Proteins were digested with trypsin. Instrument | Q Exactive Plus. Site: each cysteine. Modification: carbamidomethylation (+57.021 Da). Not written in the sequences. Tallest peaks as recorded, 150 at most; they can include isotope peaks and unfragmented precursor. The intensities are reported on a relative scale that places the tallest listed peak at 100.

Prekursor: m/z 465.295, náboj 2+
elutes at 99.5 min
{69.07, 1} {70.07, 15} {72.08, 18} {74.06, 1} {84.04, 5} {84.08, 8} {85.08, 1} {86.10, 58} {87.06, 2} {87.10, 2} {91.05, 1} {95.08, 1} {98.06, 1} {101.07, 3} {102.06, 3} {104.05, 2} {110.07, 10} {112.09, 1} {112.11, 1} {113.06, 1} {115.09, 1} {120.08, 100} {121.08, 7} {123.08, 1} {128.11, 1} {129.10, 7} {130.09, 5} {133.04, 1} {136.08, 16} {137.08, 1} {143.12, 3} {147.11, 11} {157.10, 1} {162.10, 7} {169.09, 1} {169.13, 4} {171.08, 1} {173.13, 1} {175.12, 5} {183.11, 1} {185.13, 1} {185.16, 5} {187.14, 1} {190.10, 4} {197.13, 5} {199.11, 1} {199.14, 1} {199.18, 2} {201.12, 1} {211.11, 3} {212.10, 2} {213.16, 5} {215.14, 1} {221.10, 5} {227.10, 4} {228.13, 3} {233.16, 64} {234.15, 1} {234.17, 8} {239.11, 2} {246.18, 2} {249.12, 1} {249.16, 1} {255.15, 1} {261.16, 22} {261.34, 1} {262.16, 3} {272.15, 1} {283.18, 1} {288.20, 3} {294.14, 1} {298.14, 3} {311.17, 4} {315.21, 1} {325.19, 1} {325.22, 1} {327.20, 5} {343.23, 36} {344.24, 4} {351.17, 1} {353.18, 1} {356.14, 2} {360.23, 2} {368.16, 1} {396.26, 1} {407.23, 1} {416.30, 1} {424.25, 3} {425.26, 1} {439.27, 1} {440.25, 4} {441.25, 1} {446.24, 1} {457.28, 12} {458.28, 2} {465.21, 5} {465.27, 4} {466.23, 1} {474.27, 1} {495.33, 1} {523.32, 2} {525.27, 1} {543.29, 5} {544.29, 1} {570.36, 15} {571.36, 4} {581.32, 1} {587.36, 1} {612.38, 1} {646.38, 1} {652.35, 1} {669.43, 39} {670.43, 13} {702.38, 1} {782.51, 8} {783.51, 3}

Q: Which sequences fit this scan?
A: FLVLNPVK
ID confidence: secure
Close rivals: none in contention

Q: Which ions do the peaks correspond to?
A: P immonium = 70.07, V immonium = 72.08, K-NH3 immonium = 84.08, K-NH3 immonium M+1 = 85.08, L/I immonium = 86.10, N immonium = 87.06, L/I immonium M+1 = 87.10, F immonium = 120.08, F immonium M+1 = 121.08, y1-H2O = 129.10, y1-NH3 = 130.09, y1 = 147.11, internal PV-CO = 169.13, internal LV-CO = 185.16, internal PV = 197.13, internal NP = 212.10, internal LV = 213.16, internal LN = 228.13, a2 = 233.16, a2 M+1 = 234.17, y2 = 246.18, b2 = 261.16, b2 M+1 = 262.16, internal NPV = 311.17, internal LNP = 325.19, y3-H2O = 325.22, internal VLN = 327.20, y3 = 343.23, y3 M+1 = 344.24, b3 = 360.23, internal VLNP = 424.25, internal VLNP M+1 = 425.26, y4-H2O = 439.27, y4-NH3 = 440.25, y4-NH3 M+1 = 441.25, y4 = 457.28, y4 M+1 = 458.28, y5 = 570.36, y5 M+1 = 571.36, b5 = 587.36, y6 = 669.43, y6 M+1 = 670.43, y7 = 782.51, y7 M+1 = 783.51